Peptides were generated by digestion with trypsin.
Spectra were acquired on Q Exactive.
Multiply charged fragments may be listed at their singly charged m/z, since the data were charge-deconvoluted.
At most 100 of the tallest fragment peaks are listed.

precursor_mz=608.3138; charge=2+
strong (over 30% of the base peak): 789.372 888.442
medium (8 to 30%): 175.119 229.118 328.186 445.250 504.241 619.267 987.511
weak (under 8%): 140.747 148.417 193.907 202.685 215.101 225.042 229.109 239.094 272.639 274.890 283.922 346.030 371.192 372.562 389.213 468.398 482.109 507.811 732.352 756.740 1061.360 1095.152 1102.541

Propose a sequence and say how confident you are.
#1 IDVVGIDDVDR, 99%

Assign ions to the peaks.
y1 (175.12), int(DV) (215.10), b2 (229.12), b3 (328.19), int(DVVG) (371.19), y3 (389.21), y4 (504.24), y5 (619.27), y6 (732.35), y7 (789.37), y8 (888.44), y9 (987.51), y10 (1102.54)

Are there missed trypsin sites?
No, none.

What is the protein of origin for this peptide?
Developmentally-regulated G-protein 1 (DRG1, Q9LQK0), residues 248 to 258 (shared; other genes: 5).

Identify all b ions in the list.
b2 and b3.

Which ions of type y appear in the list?
y1, y3, y4, y5, y6, y7, y8, y9 and y10.